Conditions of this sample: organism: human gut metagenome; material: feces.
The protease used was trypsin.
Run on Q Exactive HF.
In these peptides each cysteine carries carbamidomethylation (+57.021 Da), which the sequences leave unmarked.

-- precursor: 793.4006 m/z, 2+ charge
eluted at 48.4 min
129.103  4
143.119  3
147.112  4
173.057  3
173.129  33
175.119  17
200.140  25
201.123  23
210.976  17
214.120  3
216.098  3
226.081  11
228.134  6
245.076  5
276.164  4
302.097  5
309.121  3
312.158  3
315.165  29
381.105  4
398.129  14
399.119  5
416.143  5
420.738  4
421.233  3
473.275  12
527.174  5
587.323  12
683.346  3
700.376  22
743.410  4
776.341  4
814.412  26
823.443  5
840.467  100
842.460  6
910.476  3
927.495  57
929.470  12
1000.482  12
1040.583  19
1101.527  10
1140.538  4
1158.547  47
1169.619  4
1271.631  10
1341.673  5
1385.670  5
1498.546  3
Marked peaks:
- y(1) +R, 175.119
- y(2) +T, 276.164
- y(6), 700.376
- y(7) +N, 814.412
- y(9) +AD, 1000.482
- y(10) +T, 1101.527
- y(11) +G, 1158.547
- y(12) +I, 1271.631
- y(13) +N, 1385.670
- b(2) +TV, 201.123
- b(3) +N, 315.165
- y(6)-NH3, 683.346
- y(11)-H2O, 1140.538
- a(2), 173.129
Interpretation: TVNIGTADNPNNVTR [secure]
PTMs: none | Elemental formula: C64H108N22O25 | Theoretical neutral mass: 1584.7856 Da | Precursor mass error: +0.7 ppm | Bonds covered: 9 of 14 | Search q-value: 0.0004 | Stretches of unproven order: T1-V2, A7-D8, P10-V13